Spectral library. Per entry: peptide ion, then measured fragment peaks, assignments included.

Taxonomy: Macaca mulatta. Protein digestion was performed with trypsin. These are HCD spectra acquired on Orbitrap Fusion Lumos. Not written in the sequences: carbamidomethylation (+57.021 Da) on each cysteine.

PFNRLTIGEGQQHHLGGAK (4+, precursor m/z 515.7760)
	175.119: 90
	178.203: 67
	178.221: 106
	217.134: 403 [a2]
	245.128: 69 [b2]
	258.140: 106 [b4^2]
	291.673: 127 [y6^2]
	300.686: 97
	314.682: 92 [b5^2]
	332.194: 269 [y4]
	351.210: 74
	356.202: 175 [b6-H2O^2]
	365.207: 338 [b6^2]
	445.279: 259 [y5]
	507.764: 96
	508.255: 104 [y10-NH3^2]
	511.522: 130 [precursor-NH3^4]
	511.774: 167 [precursor-NH3^4+i]
	581.797: 67
	582.336: 367 [y6]
	600.320: 105
	600.804: 68 [y12-H2O^2]
	601.299: 90
	605.993: 437 [y17^3]
	609.804: 625 [y12^2]
	614.986: 160 [b17^3]
	644.333: 71
	649.343: 178
	655.016: 999 [y18^3]
	666.347: 181 [y13^2]
	685.387: 71
	711.392: 136 [b6-H2O]
	719.397: 254 [y7]
	729.407: 335 [b6]
	830.432: 70 [y8-NH3]
	842.484: 77 [b7]
	847.454: 101 [y8]
	908.964: 98
	922.475: 76
	931.496: 84
Assignment confidence: 99%

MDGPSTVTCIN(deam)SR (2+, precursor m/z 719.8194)
	129.103: 247
	130.991: 55
	134.450: 65
	135.276: 55
	136.076: 74
	138.055: 132
	149.150: 222
	149.156: 91
	149.168: 999
	149.180: 53
	149.187: 172
	155.081: 84
	160.312: 69
	160.826: 59
	168.065: 61
	175.119: 137 [y1]
	178.214: 145
	185.094: 87
	203.104: 80
	215.139: 128
	225.413: 89
	242.115: 81 [internal-GPS]
	244.839: 68
	262.152: 594 [y2]
	274.625: 78
	304.096: 76 [b3]
	325.149: 85
	377.178: 194 [y3]
	382.788: 91
	750.354: 155
	751.346: 358 [y6]
	850.420: 281 [y7]
	878.431: 106
	951.473: 133 [y8]
	1037.502: 110
	1038.490: 191 [y9]
	1082.489: 149
Assignment confidence: 99%

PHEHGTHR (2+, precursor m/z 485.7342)
	110.071: 592 [H immonium]
	166.061: 280
	175.119: 324 [y1]
	178.216: 105
	181.108: 44
	207.124: 211 [a2]
	209.103: 98
	217.109: 61 [b2-H2O]
	235.119: 977 [b2]
	239.114: 65 [internal-TH]
	249.099: 69 [internal-HE-H2O]
	267.109: 196 [internal-HE]
	275.125: 46
	304.156: 43 [y5^2]
	312.178: 57 [y2]
	328.152: 88
	359.672: 67 [y6-H2O^2]
	364.162: 176 [b3]
	368.677: 37 [y6^2]
	386.159: 53
	413.227: 37 [y3]
	419.197: 46
	428.204: 69 [y7-H2O^2]
	432.163: 34
	437.208: 859 [y7^2]
	442.200: 206
	467.720: 33
	468.219: 36
	470.247: 293 [y4]
	476.730: 162 [precursor-H2O^2]
	589.297: 36 [y5-H2O]
	607.307: 762 [y5]
	701.310: 40
	718.337: 88 [y6-H2O]
	719.330: 60
	736.348: 999 [y6]
	796.346: 51 [b7]
	873.407: 180 [y7]
	970.454: 65 [precursor]
	971.454: 88
Assignment confidence: 99%

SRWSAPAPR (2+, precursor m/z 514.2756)
	100.833: 157
	101.092: 125
	110.071: 218
	129.102: 453
	167.292: 191
	175.119: 602 [y1]
	178.203: 768
	178.223: 828
	191.083: 243
	195.522: 204
	200.600: 244
	227.114: 406 [b2-NH3]
	244.141: 295 [b2]
	255.145: 611 [y2-NH3]
	276.653: 218
	364.152: 229
	440.264: 390 [y4]
	485.790: 999
	497.239: 312
	598.325: 576 [y6]
	756.377: 723 [b7]
	784.413: 754 [y7]
	853.446: 306 [b8]
Assignment confidence: 99%

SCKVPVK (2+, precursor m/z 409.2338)
	105.066: 524
	110.071: 140
	129.102: 746 [y1-H2O]
	130.086: 346 [y1-NH3]
	133.720: 94
	137.398: 99
	147.113: 873 [y1]
	169.133: 155 [internal-VP-CO]
	178.202: 342
	178.221: 598
	197.129: 104 [internal-VP]
	198.556: 130
	207.622: 142
	210.911: 109
	213.033: 250
	224.157: 111
	240.751: 122
	246.181: 209 [y2]
	248.071: 282 [b2]
	252.067: 116
	272.652: 143
	322.189: 199
	343.159: 125
	343.234: 999 [y3]
	344.232: 154
	349.065: 136
	376.168: 160 [b3]
	442.301: 270 [y4]
	457.224: 244 [b4-H2O]
	475.234: 656 [b4]
	570.397: 409 [y5]
	571.411: 143
	671.355: 163 [b6]
Assignment confidence: 99%